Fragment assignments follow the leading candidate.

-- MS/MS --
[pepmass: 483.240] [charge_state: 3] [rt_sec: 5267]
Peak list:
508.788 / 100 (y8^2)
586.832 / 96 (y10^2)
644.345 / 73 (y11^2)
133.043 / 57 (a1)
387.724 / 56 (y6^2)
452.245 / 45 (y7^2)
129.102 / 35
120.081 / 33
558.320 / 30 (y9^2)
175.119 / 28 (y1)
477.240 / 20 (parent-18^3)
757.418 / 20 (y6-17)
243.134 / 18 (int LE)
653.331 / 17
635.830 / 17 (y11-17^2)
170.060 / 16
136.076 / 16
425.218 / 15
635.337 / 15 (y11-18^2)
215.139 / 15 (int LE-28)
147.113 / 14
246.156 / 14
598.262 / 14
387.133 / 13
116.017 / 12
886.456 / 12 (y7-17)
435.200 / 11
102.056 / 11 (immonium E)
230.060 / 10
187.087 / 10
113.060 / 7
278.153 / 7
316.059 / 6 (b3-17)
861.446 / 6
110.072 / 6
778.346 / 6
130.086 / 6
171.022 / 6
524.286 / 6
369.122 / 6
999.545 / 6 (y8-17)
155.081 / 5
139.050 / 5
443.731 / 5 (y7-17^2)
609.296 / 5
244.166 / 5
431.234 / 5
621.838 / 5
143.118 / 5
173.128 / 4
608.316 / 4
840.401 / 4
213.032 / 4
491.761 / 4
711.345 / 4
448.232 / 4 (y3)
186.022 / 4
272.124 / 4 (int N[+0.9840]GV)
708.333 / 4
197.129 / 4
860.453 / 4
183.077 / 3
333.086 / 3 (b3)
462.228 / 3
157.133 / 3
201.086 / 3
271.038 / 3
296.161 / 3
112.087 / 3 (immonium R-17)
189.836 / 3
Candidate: C[+57.0215]N[+0.9840]GVLEGIRIC[+57.0215]R [0.90]
Modifications: carbamidomethylation on C1, deamidation on N2 and carbamidomethylation on C11
Matched intensity: 63%
Observed mass: 1446.698 Da
Order not shown by the fragments: G7-R9, I10-C11

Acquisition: Sample origin: Homo sapiens. Sample details: material: peripheral blood mononuclear cells; treatment: inflammatory stimulation plus dexamethasone; extract: cytoplasmic proteins. Proteins were cut into peptides with trypsin. Which fragmentation method? HCD.